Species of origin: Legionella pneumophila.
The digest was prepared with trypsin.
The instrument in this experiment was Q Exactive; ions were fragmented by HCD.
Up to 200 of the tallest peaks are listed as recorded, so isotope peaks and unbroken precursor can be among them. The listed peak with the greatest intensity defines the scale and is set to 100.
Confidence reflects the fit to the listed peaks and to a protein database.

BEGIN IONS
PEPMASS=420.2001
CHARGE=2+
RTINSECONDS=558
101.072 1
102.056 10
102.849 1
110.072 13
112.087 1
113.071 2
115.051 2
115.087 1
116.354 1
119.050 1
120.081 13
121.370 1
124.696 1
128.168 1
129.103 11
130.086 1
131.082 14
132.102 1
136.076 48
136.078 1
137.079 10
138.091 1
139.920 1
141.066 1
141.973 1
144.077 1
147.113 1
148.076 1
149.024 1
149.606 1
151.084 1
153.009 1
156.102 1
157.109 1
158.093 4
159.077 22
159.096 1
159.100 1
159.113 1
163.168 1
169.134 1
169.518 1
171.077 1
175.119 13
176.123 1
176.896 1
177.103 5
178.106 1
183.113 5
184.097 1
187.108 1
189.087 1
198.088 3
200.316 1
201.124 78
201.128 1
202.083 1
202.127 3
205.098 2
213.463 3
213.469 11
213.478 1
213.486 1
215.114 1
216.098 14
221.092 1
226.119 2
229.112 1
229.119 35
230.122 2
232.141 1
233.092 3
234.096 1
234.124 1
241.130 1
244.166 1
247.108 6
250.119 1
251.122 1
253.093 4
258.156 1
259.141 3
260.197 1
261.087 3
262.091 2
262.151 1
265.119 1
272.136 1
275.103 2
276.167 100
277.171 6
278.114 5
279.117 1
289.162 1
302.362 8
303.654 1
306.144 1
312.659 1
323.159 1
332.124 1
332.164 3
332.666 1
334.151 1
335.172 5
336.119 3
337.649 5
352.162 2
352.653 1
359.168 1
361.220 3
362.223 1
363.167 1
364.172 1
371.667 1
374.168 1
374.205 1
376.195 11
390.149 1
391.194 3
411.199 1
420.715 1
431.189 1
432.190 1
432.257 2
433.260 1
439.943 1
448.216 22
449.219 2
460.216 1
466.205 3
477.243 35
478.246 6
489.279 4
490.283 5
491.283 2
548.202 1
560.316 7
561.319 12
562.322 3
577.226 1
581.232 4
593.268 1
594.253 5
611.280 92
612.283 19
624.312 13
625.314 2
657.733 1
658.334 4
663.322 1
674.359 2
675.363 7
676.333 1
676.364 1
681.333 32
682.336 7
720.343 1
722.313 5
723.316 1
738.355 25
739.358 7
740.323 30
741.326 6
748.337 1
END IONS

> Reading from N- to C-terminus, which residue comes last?
Arginine, written R.

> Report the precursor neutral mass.
838.386 Da; that is (m/z − 1.00728) times 2.

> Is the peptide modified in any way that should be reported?
No modification to report.

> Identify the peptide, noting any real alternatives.
1. VEYGDTR [99%]

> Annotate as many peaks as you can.
  102.06 immonium E
  112.09 immonium R-NH3
  136.08 immonium Y
  137.08 immonium Y+i
  157.11 y1-H2O
  158.09 y1-NH3
  159.10 y1-NH3+i
  175.12 y1
  176.12 y1+i
  201.12 a2
  202.13 a2+i
  216.10 y4-NH3(2+)
  221.09 internal YG
  229.12 b2
  230.12 b2+i
  258.16 y2-H2O
  259.14 y2-NH3
  276.17 y2
  277.17 y2+i
  306.14 y5(2+)
  336.12 internal YGD
  374.17 b3-H2O
  391.19 y3
  431.19 b4-H2O
  448.22 y4
  449.22 y4+i
  593.27 y5-H2O
  594.25 y5-NH3
  611.28 y5
  612.28 y5+i
  722.31 y6-H2O
  723.32 y6-H2O+i
  740.32 y6
  741.33 y6+i

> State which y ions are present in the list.
y1, y2, y3, y4, y5 and y6.

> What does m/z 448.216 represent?
m/z 448.216 is y4: the last 4 residues (GDTR), charge 1+.